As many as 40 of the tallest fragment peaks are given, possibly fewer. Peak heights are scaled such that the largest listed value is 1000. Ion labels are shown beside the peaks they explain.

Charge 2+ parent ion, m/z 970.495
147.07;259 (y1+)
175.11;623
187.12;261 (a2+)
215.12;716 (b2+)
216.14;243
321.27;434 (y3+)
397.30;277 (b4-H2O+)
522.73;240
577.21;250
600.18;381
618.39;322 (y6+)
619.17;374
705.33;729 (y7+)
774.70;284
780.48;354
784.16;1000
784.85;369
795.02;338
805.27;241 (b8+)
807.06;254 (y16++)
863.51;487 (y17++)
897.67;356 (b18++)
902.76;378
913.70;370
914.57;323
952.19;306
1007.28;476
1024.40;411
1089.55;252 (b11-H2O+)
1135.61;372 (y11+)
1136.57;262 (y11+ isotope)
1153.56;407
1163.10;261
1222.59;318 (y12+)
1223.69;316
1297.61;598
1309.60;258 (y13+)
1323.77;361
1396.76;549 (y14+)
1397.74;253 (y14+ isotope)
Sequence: TLLSESSSQSSKSPSLSSK 99%
Theoretical neutral mass: 1938.9746 Da
Source protein: Ubiquitin carboxyl-terminal hydrolase 24 (USP24, Q9UPU5)
Protein's organism: Homo sapiens
Order not shown by the fragments: T1-L2, S4-E5, Q9-K12, P14-L16

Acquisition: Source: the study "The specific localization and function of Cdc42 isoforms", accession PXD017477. Taxon: Homo sapiens. GFP-Trap pull-down from transfected HEK cell lysates, on-bead trypsin/LysC digestion, C18 StageTip desalting; nanoLC C18 50 cm, 100 min gradient, Orbitrap Fusion with HCD and ion-trap MS/MS; Sequest HT/Proteome Discoverer search results (.msf). Recorded for this sample: strain: HEK; material: cell lysate; extract: GFP-Trap immunoprecipitation, on-bead trypsin/LysC digest; time: 2 days after transfection. The digestion used trypsin. The measurements used Orbitrap Fusion as the mass spectrometer and HCD for fragmentation. Fragment masses are of low resolution, good to about 0.5 m/z.